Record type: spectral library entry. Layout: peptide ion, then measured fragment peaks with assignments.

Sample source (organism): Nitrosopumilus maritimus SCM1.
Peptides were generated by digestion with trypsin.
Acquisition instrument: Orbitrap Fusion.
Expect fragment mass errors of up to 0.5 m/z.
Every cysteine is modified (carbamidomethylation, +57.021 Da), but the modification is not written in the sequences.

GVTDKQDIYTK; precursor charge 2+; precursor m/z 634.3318
127.05 : 12%;
129.11 : 100% "a2";
130.12 : 18%;
136.05 : 21% "Imm-Y";
147.11 : 38% "y1";
155.06 : 9%;
157.06 : 25% "b2";
203.11 : 8%;
226.14 : 9%;
230.16 : 13% "a3 or y2-H2O";
231.17 : 10%;
244.12 : 13%;
248.20 : 52% "y2";
249.15 : 10%;
284.21 : 10%;
373.15 : 10% "b4";
381.44 : 10%;
411.25 : 33% "y3";
412.29 : 9% "y3+i";
429.16 : 10%;
432.21 : 9%;
448.20 : 11%;
448.76 : 11%;
472.25 : 8%;
505.81 : 15% "y8^2";
506.31 : 11%;
524.41 : 27% "y4";
525.35 : 7% "y4+i";
547.38 : 10%;
547.78 : 8%;
556.30 : 80% "y9^2";
556.83 : 40%;
561.23 : 8% "b10^2";
582.35 : 8%;
585.40 : 8%;
588.31 : 9%;
600.31 : 10%;
606.37 : 9%;
612.87 : 8%;
616.34 : 12%;
625.34 : 22% "precursor-H2O^2";
625.88 : 39%;
629.37 : 8% "b6";
639.38 : 15% "y5";
725.45 : 10%;
744.37 : 23% "b7";
750.40 : 10% "y6-NH3";
767.46 : 30% "y6";
768.48 : 12% "y6+i";
854.52 : 13%;
857.48 : 30% "b8";
858.53 : 10% "b8+i";
864.54 : 12%;
895.53 : 23% "y7";
896.56 : 14% "y7+i";
983.54 : 14%;
1010.57 : 26% "y8";
1011.52 : 11% "y8+i";
1020.56 : 20% "b9";
1021.56 : 11% "b9+i";
1093.55 : 8%;
1094.55 : 7%;
1111.64 : 39% "y9";
1112.55 : 32% "y9+i"
Confidence in the match: very high, 99%

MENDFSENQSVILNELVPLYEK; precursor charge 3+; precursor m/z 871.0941
199.12 : 6%;
201.18 : 6%;
211.11 : 7%;
244.09 : 13%;
261.09 : 8% "b2";
340.19 : 6%;
341.23 : 8%;
357.25 : 12% "b3-H2O";
374.21 : 6%;
411.24 : 6%;
439.28 : 13% "y3";
457.15 : 8%;
490.19 : 7% "b4";
503.30 : 9%;
548.24 : 8% "b9^2";
552.27 : 7% "y4";
574.26 : 6%;
582.74 : 19%;
583.25 : 16%;
592.21 : 8%;
631.35 : 6% "y5-H2O";
632.35 : 14% "y5-NH3 or b11-H2O^2";
632.82 : 7%;
637.22 : 9% "b5";
649.42 : 100% "y5";
650.41 : 47% "y5+i";
651.31 : 9%;
713.38 : 6%;
724.34 : 6% "b6";
733.92 : 7%;
748.46 : 24% "y6";
749.47 : 9% "y6+i";
800.37 : 6%;
818.32 : 6%;
845.28 : 7%;
853.39 : 12% "b7";
854.38 : 9%;
861.60 : 27% "y7";
862.55 : 13% "y7+i";
876.35 : 8% "b15^2";
913.61 : 6%;
986.42 : 6%;
990.63 : 15% "y8";
991.55 : 8% "y8+i";
1054.57 : 8%;
1060.59 : 9%;
1095.45 : 6% "b9";
1104.65 : 21% "y9";
1105.64 : 17% "y9+i";
1106.60 : 8%;
1164.51 : 10% "b10-H2O";
1165.47 : 10% "b10-NH3";
1182.50 : 6% "b10";
1191.61 : 6%;
1217.74 : 13% "y10";
1218.77 : 13%;
1246.49 : 8%;
1263.56 : 9% "b11-H2O";
1264.52 : 13% "b11-NH3";
1281.53 : 9% "b11";
1330.74 : 12% "y11";
1331.83 : 11% "y11+i";
1377.63 : 6% "b12-NH3";
1427.73 : 6%
Confidence in the match: very high, 99%

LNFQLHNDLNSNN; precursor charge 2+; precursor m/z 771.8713
133.02 : 45% "y1";
183.12 : 28%;
201.15 : 16%;
202.06 : 55%;
211.10 : 20% "b2-NH3";
212.05 : 15%;
213.15 : 20%;
228.15 : 100% "b2";
229.11 : 34%;
230.03 : 49%;
247.10 : 43% "y2";
276.16 : 16%;
280.18 : 16%;
299.09 : 32%;
300.12 : 27%;
316.18 : 19% "y3-H2O";
317.12 : 41% "y3-NH3";
334.15 : 26% "y3";
375.19 : 16% "b3";
414.18 : 16%;
431.14 : 23% "y4-NH3";
480.19 : 19%;
491.59 : 18%;
503.30 : 19% "b4";
518.16 : 15%;
588.33 : 25% "a5";
596.82 : 16%;
601.25 : 16%;
616.30 : 17% "b5";
639.79 : 17%;
640.39 : 32%;
648.93 : 27% "b11^2";
649.57 : 18%;
665.82 : 20%;
697.87 : 15%;
753.48 : 34% "b6";
754.40 : 28%;
763.43 : 19%;
868.45 : 19%;
965.48 : 24% "b8-NH3";
982.55 : 89% "b8";
983.52 : 56% "b8+i";
1040.55 : 19% "y9";
1067.58 : 20% "a9";
1068.58 : 16%;
1078.56 : 34% "b9-NH3";
1095.61 : 88% "b9";
1096.58 : 62% "b9+i";
1102.47 : 24%;
1134.51 : 18%;
1147.63 : 18%;
1148.69 : 16%;
1165.62 : 15%;
1184.60 : 22%;
1201.66 : 23%;
1209.67 : 73% "b10";
1210.64 : 32% "b10+i";
1215.60 : 17%;
1278.71 : 16% "b11-H2O";
1279.65 : 19% "b11-NH3";
1296.72 : 23% "b11";
1297.73 : 23%;
1298.66 : 18%;
1330.62 : 22%
Confidence in the match: very high, 99%